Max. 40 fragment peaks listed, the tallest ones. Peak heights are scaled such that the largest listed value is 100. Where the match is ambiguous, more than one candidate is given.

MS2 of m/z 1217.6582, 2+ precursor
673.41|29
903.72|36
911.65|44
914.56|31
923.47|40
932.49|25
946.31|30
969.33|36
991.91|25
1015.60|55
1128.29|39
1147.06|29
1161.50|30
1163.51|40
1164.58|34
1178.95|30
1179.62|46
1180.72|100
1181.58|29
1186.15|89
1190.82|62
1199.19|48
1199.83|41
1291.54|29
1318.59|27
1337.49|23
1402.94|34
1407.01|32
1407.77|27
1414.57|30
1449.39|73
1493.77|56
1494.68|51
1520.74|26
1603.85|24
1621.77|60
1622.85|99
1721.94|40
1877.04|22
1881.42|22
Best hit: ATSDLLLVQSDLYTIEDGLVIR
Probability correct: 0.90
Could also be: nothing close
Molecular formula: C108H180N26O37; Monoisotopic mass: 2433.3003 Da; Share of listed intensity explained: 21%; Cleavages seen: 4 of 21; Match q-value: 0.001; Protein match: UTP--glucose-1-phosphate uridylyltransferase (KP509_39G026800, A0A8T2PZY5); Protein positions: 366-387; Protein's organism: Ceratopteris richardii; Order not fixed by the main ion series: A1-V8, S10-Y13, I15-R22
Peak assignments:
- 1621.77: y14
- 1493.77: y13
- 1015.60: y9
- 1494.68: y13 iso1
- 923.47: b9-H2O
- 914.56: y8
- 1520.74: b14
- 1603.85: y14-H2O

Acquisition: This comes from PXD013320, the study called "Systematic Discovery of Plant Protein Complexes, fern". Taxonomy: Ceratopteris richardii. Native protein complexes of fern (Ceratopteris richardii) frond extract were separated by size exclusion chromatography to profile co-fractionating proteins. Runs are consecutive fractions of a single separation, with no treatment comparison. Sample details: run type: fraction series; material: frond extract; extract: native extract, size exclusion chromatography. The peptides come from proteins digested with trypsin. The data come from Orbitrap Fusion. MS2 resolution: low (0.5 m/z tolerance).